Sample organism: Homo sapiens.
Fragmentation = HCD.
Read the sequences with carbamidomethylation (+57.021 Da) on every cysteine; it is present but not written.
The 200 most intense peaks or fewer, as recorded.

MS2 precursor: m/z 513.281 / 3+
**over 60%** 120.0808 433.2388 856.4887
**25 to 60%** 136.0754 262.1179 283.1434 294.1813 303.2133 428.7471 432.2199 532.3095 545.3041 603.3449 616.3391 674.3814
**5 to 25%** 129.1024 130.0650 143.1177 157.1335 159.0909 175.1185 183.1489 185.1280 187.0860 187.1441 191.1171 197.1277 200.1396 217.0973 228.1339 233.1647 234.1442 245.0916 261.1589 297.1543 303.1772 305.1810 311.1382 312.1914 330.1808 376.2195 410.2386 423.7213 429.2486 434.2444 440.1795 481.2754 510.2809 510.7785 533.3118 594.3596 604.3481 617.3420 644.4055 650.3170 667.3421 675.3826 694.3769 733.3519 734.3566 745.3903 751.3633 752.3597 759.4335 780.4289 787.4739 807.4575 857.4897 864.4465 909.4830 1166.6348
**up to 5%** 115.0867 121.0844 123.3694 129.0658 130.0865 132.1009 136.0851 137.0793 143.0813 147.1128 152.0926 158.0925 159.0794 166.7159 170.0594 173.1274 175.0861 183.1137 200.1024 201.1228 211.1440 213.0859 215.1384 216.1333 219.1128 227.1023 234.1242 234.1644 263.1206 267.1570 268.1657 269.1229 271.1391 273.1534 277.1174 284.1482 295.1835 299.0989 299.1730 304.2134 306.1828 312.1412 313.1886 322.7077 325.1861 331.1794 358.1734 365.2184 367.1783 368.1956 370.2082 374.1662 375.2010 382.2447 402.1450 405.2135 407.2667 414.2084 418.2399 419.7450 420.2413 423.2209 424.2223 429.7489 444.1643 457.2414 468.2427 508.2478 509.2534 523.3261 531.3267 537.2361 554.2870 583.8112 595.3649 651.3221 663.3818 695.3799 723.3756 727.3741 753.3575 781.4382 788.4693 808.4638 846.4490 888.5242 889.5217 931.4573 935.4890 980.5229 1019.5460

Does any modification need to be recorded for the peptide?
Nope.

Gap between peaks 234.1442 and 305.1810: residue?
For a gap of 71.0368, the match is alanine (A), with residue mass 71.0371.

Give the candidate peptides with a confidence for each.
YFEPLTLAAVGAASK [firm]

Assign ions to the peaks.
120.0808  imm F
121.0844  imm F iso1
129.1024  y1-18
130.0865  y1-17
136.0754  imm Y
137.0793  imm Y iso1
147.1128  y1
200.1024  internal-GAA
216.1333  y2-18
228.1339  internal-AVG
234.1442  y2
283.1434  a2
284.1482  a2 iso1
294.1813  internal-PLT-18
295.1835  internal-PLT-18 iso1
299.1730  internal-AAVG
305.1810  y3
306.1828  y3 iso1
311.1382  b2
312.1412  b2 iso1
312.1914  internal-PLT
376.2195  y4
433.2388  y5
434.2444  y5 iso1
440.1795  b3
532.3095  y6
533.3118  y6 iso1
537.2361  b4
603.3449  y7
604.3481  y7 iso1
650.3170  b5
651.3221  b5 iso1
674.3814  y8
675.3826  y8 iso1
733.3519  b6-18
734.3566  b6-18 iso1
751.3633  b6
752.3597  b6 iso1
753.3575  b6 iso2
787.4739  y9
864.4465  b7
888.5242  y10
889.5217  y10 iso1
935.4890  b8
Looks chimeric with: FNIFYPDLIDKR, charge 3, m/z 514.28; its peaks: y1 175.1185, b2 262.1179, y2 303.2133, b3 375.2010, y3 418.2399, y4 531.3267, y5 644.4055, y6 759.4335, y7 856.4887, y8 1019.5460